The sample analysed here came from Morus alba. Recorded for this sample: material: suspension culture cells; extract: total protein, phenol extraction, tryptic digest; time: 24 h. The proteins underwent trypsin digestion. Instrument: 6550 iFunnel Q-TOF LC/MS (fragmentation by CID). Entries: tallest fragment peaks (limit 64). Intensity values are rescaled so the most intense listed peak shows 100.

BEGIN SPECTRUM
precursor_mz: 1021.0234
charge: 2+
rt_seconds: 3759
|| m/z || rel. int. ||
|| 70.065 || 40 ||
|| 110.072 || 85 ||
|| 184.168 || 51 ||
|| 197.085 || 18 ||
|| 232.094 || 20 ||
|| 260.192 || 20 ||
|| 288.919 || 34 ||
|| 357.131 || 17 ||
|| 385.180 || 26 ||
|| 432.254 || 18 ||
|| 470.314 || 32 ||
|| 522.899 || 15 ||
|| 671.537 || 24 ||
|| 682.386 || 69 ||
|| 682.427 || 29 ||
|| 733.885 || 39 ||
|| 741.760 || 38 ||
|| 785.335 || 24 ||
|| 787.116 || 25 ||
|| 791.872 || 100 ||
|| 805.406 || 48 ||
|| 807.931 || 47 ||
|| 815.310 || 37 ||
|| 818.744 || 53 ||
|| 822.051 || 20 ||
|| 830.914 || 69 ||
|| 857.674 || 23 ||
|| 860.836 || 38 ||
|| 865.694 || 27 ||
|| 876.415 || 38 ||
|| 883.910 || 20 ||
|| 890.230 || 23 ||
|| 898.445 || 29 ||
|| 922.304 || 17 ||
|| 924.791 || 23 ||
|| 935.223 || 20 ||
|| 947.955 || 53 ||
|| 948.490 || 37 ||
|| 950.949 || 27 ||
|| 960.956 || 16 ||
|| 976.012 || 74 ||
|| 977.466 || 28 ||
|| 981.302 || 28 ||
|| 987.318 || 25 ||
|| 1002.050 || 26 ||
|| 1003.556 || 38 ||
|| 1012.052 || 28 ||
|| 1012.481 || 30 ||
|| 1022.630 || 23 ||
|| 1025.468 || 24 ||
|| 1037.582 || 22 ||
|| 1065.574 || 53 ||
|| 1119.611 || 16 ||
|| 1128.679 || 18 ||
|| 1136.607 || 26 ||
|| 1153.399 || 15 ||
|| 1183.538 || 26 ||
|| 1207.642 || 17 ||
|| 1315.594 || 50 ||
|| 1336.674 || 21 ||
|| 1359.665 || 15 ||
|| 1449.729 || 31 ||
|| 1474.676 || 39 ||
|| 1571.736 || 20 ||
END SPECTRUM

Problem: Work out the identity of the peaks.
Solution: 432.254 is y3 +WVK | 1359.665 is y11 | 1474.676 is y12 +D | 1571.736 is y13 +P | 470.314 is b4 | 682.386 is b6 +PD | 1065.574 is b9 +FHV | 1136.607 is b10 +A | 1207.642 is b11 +A | 1449.729 is b13 +QN | 805.406 is b14^2+ +C(+57.02) | 898.445 is b15^2+ +W | 947.955 is b16^2+ +V | 948.490 is b8-H2O | 1119.611 is b10-NH3 | 1037.582 is a9 | 385.180 is internal-AAQN | 70.065 is imm. P | 110.072 is imm. H

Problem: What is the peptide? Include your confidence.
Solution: SLLRPDFHVAAQNC(+57.02)WVK (almost certain)

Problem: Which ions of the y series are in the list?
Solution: y3, y11, y12 and y13.

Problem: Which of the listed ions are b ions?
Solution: b4, b6, b9, b10, b11, b13, b14, b15 and b16.

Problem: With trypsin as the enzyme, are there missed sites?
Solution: No, none.